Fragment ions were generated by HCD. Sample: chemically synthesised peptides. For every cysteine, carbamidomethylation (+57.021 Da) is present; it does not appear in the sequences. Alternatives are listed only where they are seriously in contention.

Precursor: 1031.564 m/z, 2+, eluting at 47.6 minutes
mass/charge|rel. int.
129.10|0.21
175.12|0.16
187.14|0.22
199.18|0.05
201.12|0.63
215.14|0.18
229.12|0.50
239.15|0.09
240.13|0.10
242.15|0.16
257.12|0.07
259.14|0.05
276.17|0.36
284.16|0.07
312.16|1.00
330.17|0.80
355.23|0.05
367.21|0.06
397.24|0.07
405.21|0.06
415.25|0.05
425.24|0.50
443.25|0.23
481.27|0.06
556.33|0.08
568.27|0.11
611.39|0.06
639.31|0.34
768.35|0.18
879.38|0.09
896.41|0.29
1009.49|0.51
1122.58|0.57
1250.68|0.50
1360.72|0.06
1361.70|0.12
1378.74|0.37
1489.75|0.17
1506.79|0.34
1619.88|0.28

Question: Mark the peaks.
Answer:
y1 +R	175.12
y2 +T	276.17
y3 +E	405.21
y4 +Y	568.27
y5 +A	639.31
y6 +E	768.35
y7 +Q	896.41
y8 +L	1009.49
y9 +L	1122.58
y10 +K	1250.68
y11 +Q	1378.74
y12 +Q	1506.79
y13 +L	1619.88
b2 +DI	229.12
b3 +T	330.17
b4 +I	443.25
b5 +L	556.33
y2-NH3	259.14
y7-NH3	879.38
y11-H2O	1360.72
y11-NH3	1361.70
y12-NH3	1489.75
b3-H2O	312.16
b4-H2O	425.24
a2	201.12
a4	415.25
internal IT-CO	187.14
internal IT	215.14
internal LQ	242.15
internal QQ	257.12
internal ILQ	355.23

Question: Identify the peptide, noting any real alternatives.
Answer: DITILQQKLLQEAYETR (0.99)

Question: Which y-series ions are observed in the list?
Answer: y1, y2, y3, y4, y5, y6, y7, y8, y9, y10, y11, y12 and y13.

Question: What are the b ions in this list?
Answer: b2, b3, b4 and b5.

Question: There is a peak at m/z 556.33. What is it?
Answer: m/z 556.33 represents b5, namely the first 5 residues (DITIL), charge 1+.